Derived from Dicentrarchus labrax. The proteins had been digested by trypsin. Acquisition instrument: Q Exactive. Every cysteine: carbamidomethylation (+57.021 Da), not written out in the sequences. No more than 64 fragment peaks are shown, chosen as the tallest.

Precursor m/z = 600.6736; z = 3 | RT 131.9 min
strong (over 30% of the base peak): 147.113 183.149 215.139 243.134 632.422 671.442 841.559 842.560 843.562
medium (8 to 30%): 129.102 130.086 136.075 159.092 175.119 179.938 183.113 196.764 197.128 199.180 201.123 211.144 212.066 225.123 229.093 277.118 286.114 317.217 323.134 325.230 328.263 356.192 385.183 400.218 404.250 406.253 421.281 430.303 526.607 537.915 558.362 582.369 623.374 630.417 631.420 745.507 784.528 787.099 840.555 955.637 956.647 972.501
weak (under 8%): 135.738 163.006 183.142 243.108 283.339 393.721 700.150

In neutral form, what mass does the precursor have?
Neutral mass = 3 × (m/z − 1.00728) = 1798.999 Da.

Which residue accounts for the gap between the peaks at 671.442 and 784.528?
The residue mass of leucine or isoleucine (L/I) is 113.084, which matches the gap of 113.086.

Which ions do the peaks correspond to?
* 129.102 = y1-H2O
* 130.086 = y1-NH3
* 147.113 = y1
* 212.066 = b2-NH3
* 229.093 = b2
* 286.114 = b3
* 317.217 = y3
* 385.183 = b4
* 430.303 = y4
* 558.362 = y5
* 671.442 = y6
* 784.528 = y7

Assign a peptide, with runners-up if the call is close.
NNGVLFENQLLQIGIK [99%]

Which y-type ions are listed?
y1, y3, y4, y5, y6 and y7.